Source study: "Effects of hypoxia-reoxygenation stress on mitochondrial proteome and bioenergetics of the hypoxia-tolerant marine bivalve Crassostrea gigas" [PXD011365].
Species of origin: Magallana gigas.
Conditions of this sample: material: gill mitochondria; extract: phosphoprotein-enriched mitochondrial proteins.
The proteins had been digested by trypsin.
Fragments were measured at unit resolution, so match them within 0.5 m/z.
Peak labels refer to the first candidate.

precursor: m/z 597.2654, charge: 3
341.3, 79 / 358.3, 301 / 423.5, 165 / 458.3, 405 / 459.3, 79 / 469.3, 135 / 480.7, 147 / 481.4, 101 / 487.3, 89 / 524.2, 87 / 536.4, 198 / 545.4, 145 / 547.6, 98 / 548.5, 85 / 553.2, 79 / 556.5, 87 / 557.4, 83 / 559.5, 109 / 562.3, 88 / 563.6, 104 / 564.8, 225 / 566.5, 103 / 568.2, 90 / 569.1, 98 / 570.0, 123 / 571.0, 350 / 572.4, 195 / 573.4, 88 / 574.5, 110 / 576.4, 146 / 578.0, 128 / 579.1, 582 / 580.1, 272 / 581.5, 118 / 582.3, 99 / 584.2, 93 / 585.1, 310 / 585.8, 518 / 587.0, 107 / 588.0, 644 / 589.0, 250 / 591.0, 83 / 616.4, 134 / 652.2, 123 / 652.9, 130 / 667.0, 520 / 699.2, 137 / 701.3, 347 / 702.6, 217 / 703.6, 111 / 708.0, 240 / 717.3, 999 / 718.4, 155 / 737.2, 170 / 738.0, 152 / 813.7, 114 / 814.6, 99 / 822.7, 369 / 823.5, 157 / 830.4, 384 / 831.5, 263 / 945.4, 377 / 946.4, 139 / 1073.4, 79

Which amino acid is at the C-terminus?
It is lysine (K).

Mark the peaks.
y3 +PNK 358.3, y4 +E 487.3, y5 +E 616.4, y7++ +KT 423.5, y8++ +D 480.7, y12++ 667.0, b4 458.3, b7 +GGE 701.3, b8 +E 830.4, b9 +D 945.4, b10 +K 1073.4, b11++ +T 588.0, b15++ 822.7, y3-NH3 341.3, y4-H2O 469.3, b13-H2O++ 708.0, y9++ or y15+++ 545.4, y6 or b13++ 717.3, b4 isotope 459.3, b8 isotope 831.5, b9 isotope 946.4

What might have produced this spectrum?
RGEDGGEEDKTEEPNK
Reliability: firm
Alternative assignments: n/a

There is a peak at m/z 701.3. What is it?
Peak m/z 701.3 -> b7: the first 7 residues (RGEDGGE), charge 1+.

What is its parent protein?
procollagen-proline 4-dioxygenase (A0A8W8ILA0), residues 333 to 348 (other genes whose proteins hold it: 3).

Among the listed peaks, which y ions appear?
y3, y4, y5, y7, y8 and y12.